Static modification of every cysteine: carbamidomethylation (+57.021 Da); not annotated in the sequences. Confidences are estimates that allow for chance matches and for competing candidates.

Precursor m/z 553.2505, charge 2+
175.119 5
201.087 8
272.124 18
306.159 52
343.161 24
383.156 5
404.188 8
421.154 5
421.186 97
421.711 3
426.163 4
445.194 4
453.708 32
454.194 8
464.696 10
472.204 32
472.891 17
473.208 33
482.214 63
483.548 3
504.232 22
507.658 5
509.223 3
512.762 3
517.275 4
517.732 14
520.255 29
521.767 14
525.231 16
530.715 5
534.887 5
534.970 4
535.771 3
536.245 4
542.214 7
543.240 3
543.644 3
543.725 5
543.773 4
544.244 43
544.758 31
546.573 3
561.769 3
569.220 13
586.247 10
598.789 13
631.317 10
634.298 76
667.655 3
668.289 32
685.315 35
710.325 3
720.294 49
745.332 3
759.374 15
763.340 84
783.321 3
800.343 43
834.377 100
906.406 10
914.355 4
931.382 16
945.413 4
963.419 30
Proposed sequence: AAEAENVDMR
Estimated probability: 0.99
Modified residues: none; Chemical formula: C43H72N14O18S; Calculated mass: 1104.4870 Da; Mass error: -0.5 ppm; Cleavages seen: 9 of 9; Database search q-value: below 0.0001; Taxon: Staphylococcus aureus; Measured neutral mass: 1104.486 Da
Peak labels: y1 = 175.119 | y2 = 306.159 | y3 = 421.186 | y4 = 520.255 | y5 = 634.298 | y6 = 763.340 | y7 = 834.377 | y8 = 963.419 | y8++ = 482.214 | y9++ = 517.732 | b3 = 272.124 | b4 = 343.161 | b5 = 472.204 | b6 = 586.247 | b7 = 685.315 | b8 = 800.343 | b9 = 931.382 | y6-H2O = 745.332 | y8-H2O = 945.413 | y8-H2O++ = 473.208 | y9-NH3++ = 509.223 | b5-H2O = 454.194 | b6-NH3 = 569.220 | b7-NH3 = 668.289 | b8-NH3 = 783.321 | b9-NH3 = 914.355 | precursor-H2O++ = 544.244 | int(AE) = 201.087

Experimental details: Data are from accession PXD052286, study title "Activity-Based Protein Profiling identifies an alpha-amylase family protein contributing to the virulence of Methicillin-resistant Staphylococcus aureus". The analysed material came from Staphylococcus aureus. Sample conditions: strain: USA300 JE2; material: cells; medium: tryptic soy agar with 100 mM MgCl2; time: 24 h growth; extract: streptavidin enrichment of probe-labelled proteins. Protease: trypsin. Recorded with CID fragmentation (instrument: LTQ Orbitrap).